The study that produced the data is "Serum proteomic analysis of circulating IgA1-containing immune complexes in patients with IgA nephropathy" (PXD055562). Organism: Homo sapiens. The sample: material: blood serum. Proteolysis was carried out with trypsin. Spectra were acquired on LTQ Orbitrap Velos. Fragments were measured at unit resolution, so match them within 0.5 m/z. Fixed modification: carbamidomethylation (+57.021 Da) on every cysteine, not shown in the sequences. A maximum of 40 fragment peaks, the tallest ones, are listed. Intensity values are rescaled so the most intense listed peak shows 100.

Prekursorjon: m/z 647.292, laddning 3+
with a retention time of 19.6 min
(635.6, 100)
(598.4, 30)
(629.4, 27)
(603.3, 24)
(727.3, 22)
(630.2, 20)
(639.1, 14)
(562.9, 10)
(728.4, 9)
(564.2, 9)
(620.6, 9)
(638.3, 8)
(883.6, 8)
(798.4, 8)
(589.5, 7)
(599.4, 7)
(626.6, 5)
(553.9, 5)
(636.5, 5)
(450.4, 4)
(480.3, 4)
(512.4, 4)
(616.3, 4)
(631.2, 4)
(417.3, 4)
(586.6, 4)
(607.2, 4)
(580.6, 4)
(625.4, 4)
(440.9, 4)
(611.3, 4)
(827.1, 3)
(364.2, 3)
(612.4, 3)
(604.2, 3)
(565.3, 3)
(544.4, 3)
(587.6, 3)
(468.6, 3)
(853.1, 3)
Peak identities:
598.4  b12-H2O 2+
629.4  y11-H2O 2+
727.3  y5
562.9  b11-H2O 2+
728.4  y5 iso1
564.2  y4
638.3  y11 2+
798.4  y6
417.3  y3
565.3  y4 iso1
544.4  y9 2+
Hits:
  VTM(ox)TTDTSTSTAYM(ox)ELR (confident, 99%)
Mods: oxidation on M3 and oxidation on M14 | Molecular formula: C78H130N20O33S2 | Calculated mass: 1938.8551 Da | Bond coverage: 6 of 16 | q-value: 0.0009 | Protein: Immunoglobulin heavy variable 1-18 (IGHV1-18, A0A0C4DH31) | Species: Homo sapiens | Order not fixed by the main ion series: V1-D6, T7-S8, T9-T11, E15-R17